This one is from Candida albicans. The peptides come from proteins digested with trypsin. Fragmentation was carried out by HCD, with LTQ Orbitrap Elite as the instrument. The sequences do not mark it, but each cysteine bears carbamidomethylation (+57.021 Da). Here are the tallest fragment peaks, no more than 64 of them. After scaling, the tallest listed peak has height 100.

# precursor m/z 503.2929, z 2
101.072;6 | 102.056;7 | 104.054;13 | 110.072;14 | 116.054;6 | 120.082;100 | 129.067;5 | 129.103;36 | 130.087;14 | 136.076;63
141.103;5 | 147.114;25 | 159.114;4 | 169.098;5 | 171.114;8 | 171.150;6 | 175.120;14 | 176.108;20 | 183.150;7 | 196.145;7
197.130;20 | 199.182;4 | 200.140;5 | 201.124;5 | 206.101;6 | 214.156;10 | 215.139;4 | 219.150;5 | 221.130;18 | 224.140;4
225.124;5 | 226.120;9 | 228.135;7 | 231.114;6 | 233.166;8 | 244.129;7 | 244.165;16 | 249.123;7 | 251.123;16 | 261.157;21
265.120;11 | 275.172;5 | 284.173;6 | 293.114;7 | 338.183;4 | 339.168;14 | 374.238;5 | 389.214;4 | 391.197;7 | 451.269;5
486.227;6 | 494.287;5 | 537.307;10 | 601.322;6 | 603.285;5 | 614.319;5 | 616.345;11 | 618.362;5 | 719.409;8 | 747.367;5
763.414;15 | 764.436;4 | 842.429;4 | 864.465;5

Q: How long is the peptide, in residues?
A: Peptide length = 8 residues.

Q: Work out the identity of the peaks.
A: {"147.114": "y1+", "261.157": "y2+", "374.238": "y3+", "537.307": "y4+", "764.436": "y6+", "129.103": "y1-H2O+", "130.087": "y1-NH3+", "244.129": "y2-NH3+", "224.140": "b2-H2O+", "225.124": "b2-NH3+", "338.183": "b3-H2O+", "339.168": "b3-NH3+", "451.269": "b4-H2O+", "101.072": "a1+", "214.156": "a2+", "494.287": "precursor-H2O++", "391.197": "NLY internal", "136.076": "Imm-Y"}

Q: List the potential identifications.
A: QLNLYLNK
Match confidence: 99%

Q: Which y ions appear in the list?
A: y1, y2, y3, y4 and y6.